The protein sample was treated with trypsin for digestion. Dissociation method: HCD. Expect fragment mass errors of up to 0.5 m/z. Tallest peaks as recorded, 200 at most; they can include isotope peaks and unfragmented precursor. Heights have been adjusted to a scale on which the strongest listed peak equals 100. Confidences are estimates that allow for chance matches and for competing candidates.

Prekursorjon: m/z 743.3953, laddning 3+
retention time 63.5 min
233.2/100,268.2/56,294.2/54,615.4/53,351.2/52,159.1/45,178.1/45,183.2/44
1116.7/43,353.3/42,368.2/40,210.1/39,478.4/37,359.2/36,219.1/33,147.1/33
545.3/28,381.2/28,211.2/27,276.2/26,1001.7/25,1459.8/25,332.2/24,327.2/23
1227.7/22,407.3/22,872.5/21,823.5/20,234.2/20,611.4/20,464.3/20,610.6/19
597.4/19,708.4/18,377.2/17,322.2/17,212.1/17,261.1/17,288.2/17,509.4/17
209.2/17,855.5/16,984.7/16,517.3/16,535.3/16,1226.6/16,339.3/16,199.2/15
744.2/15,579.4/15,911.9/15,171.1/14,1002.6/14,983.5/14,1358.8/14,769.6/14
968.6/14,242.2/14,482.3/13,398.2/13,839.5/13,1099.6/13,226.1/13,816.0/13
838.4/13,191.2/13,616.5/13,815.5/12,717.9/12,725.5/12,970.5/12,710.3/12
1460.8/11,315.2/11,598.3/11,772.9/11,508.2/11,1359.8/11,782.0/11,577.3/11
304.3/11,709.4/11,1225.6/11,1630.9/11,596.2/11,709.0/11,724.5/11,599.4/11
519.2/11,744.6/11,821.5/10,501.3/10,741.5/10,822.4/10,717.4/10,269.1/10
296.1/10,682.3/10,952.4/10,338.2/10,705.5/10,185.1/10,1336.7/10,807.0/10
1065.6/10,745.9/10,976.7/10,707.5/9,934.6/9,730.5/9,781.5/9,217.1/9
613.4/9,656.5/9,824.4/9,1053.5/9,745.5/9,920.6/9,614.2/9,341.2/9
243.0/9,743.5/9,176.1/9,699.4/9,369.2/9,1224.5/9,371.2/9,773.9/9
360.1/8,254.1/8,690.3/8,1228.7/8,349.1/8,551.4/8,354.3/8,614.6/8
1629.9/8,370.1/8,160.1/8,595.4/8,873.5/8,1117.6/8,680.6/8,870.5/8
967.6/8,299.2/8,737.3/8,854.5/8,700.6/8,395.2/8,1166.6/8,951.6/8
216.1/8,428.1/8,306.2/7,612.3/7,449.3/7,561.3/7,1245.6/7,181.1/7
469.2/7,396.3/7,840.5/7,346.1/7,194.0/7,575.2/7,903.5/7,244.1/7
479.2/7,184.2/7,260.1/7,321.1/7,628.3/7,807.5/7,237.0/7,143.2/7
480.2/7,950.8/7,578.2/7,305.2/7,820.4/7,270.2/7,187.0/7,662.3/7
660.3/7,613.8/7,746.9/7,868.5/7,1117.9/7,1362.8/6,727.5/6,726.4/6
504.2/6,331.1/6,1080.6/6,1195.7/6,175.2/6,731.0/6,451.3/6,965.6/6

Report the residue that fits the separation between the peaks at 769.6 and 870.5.
The match is threonine (T): gap 100.9, residue mass 101.0.

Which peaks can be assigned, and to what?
{"147.1": "y1 +K", "294.2": "y2 +F", "407.3": "y3 +L", "478.4": "y4 +A", "615.4": "y5 +H", "872.5": "y7 +QE", "1001.7": "y8 +E", "1116.7": "y9 +D", "1358.8": "y11 +NQ", "1459.8": "y12 +T", "730.5": "y12++", "1629.9": "y14 +GL", "815.5": "y14++", "920.6": "y16++ +PL", "261.1": "b2 +FI", "656.5": "b6", "769.6": "b7 +L", "870.5": "b8 +T", "1227.7": "b11 +NQD", "807.5": "b14++ +EQE", "597.4": "y5-H2O", "727.5": "y6-NH3", "854.5": "y7-H2O", "855.5": "y7-NH3", "983.5": "y8-H2O", "233.2": "a2", "984.7": "b9 or y17++", "479.2": "y4 iso1", "616.5": "y5 iso1", "873.5": "y7 iso1", "1002.6": "y8 iso1", "1117.6": "y9 iso1", "1228.7": "b11 iso1", "1359.8": "y11 iso1", "1460.8": "y12 iso1"}

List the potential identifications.
FIKPLGLTNQDEQEHALFK (0.99)

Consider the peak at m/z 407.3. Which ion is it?
m/z 407.3: y3, the last 3 residues (LFK), charge 1+.

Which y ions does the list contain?
y1, y2, y3, y4, y5, y7, y8, y9, y11, y12, y14 and y16.

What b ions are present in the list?
b2, b6, b7, b8, b11 and b14.